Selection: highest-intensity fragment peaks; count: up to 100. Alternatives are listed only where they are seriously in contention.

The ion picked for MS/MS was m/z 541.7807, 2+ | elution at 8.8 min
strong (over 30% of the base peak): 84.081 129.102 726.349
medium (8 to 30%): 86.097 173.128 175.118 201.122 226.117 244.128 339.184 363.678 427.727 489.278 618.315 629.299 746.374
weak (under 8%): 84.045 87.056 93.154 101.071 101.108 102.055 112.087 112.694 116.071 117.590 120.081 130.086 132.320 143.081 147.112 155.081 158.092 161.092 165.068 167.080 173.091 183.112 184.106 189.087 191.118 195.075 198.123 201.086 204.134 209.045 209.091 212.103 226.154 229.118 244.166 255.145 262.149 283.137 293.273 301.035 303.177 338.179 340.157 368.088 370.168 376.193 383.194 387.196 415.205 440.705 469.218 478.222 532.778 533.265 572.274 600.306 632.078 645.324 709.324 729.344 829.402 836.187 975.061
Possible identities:
  IDKPGANPDR (prob. 99%)
Mods: none | Calculated monoisotopic mass: 1081.5516 Da | Backbone bonds with an ion: 6 of 9 | Protein: Translation initiation factor IF-2 (infB, A0A0K2GJQ7) | Position in protein: 448-457 | Taxon: Nitrospira moscoviensis | Measured neutral mass: 1081.547 Da
Annotation:
mz,ion
84.081,imm. K-NH3
86.097,imm. L/I
87.056,imm. N
101.108,imm. K
112.087,imm. R-NH3
158.092,y1-NH3
175.118,y1
201.122,a2
226.117,internal-PGA
229.118,b2
283.137,internal-ANP
340.157,internal-PGAN
363.678,y7++
370.168,y3-NH3
387.196,y3
427.727,y8++
532.778,p-H2O++
533.265,p-NH3++
572.274,y5
629.299,y6
709.324,y7-NH3
726.349,y7

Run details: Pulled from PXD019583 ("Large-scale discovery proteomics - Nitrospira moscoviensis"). Material from Nitrospira moscoviensis was analysed. Recorded for this sample: run type: fraction series; strain: M-1; genome: NZ_CP011801.1; material: cells; medium: NOB mineral salts medium with nitrite; setting: membrane bioreactor, steady state; extract: soluble protein fraction, high pH reversed-phase fractionated; fraction: high pH fraction 1. Enzymatic digestion was performed using trypsin. Spectrometer: Q Exactive.